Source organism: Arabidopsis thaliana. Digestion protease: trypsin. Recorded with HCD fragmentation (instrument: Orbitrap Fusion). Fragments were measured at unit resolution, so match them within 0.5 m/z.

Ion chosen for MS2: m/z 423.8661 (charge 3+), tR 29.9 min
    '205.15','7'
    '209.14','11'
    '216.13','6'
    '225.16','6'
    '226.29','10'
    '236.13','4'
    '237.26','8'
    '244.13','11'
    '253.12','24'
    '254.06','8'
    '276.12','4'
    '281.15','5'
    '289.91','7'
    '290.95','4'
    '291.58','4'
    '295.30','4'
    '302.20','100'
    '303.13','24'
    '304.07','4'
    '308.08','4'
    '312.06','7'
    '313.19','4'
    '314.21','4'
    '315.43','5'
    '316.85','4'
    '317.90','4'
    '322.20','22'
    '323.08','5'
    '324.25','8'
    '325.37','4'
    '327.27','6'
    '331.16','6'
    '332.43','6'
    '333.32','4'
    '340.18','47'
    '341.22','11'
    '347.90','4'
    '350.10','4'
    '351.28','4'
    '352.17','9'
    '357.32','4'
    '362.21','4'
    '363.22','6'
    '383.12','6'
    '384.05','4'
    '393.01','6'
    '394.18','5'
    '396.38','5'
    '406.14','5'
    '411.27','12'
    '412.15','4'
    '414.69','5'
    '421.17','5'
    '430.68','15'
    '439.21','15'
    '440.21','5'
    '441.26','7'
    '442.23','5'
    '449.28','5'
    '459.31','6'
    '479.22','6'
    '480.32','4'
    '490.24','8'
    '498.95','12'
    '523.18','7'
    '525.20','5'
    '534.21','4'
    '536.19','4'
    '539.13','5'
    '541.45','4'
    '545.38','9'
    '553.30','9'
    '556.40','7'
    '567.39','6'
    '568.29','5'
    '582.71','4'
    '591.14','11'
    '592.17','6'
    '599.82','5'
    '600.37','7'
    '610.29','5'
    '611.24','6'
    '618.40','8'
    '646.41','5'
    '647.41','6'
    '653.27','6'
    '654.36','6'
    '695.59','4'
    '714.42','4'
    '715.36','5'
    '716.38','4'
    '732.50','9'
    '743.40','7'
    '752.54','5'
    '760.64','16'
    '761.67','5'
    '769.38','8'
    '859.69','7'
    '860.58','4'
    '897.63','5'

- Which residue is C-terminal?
  Tryptophan (W)

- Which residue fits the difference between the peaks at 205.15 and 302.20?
  The gap equals 97.05 and corresponds to proline (P), which has a residue mass of 97.05.

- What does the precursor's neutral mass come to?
  Mass (neutral) 1268.576 Da, computed as (m/z − 1.00728) × 3.

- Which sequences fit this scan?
  ASDHVNTDKPW
Probability correct: 99%
Other possibilities: nothing close

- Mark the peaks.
  302.20 y2, 430.68 y7^2+, 411.27 b4, 498.95 y8^2+, 545.38 y4, 205.15 y1, 646.41 y5, 412.15 b4 iso1

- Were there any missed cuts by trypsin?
  None were missed.